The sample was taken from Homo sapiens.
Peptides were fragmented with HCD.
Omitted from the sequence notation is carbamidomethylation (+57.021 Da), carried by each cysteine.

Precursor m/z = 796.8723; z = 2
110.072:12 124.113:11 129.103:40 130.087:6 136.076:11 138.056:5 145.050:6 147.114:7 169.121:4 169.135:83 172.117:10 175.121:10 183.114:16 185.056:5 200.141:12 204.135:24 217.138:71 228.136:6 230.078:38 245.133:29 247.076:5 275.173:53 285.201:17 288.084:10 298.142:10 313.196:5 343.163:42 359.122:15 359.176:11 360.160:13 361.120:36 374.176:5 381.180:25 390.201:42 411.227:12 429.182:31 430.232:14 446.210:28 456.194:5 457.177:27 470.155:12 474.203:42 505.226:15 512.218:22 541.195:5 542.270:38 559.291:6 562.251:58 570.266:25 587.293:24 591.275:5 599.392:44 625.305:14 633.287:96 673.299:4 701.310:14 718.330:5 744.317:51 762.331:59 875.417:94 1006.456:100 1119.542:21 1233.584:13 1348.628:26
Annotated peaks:
mz,ion
147.114,y1
204.135,y2
275.173,y3
390.201,y4
505.226,y5
562.251,y6
633.287,y7
762.331,y8
875.417,y9
1006.456,y10
1119.542,y11
1233.584,y12
245.133,b2
360.160,b3
474.203,b4
587.293,b5
718.330,b6
129.103,y1-H2O
130.087,y1-NH3
744.317,y8-H2O
456.194,b4-H2O
457.177,b4-NH3
570.266,b5-NH3
701.310,b6-NH3
217.138,a2
446.210,a4
559.291,a5
200.141,internal NL-CO
228.136,internal NL
230.078,internal DN
247.076,internal MD
288.084,internal GDD
343.163,internal DNL
359.122,internal AGDD
359.176,internal NLM
361.120,internal MDN
374.176,internal MLE
ID: IMDNLMLEAGDDAGK (0.99)
Modifications: none
Mass error: +4.9 ppm
Share of listed intensity explained: 72%
Backbone bonds with an ion: 13 of 14
Source protein: ADP-ribose pyrophosphatase, mitochondrial (NUDT9, Q9BW91)
Residues: 294-308
Taxon: Homo sapiens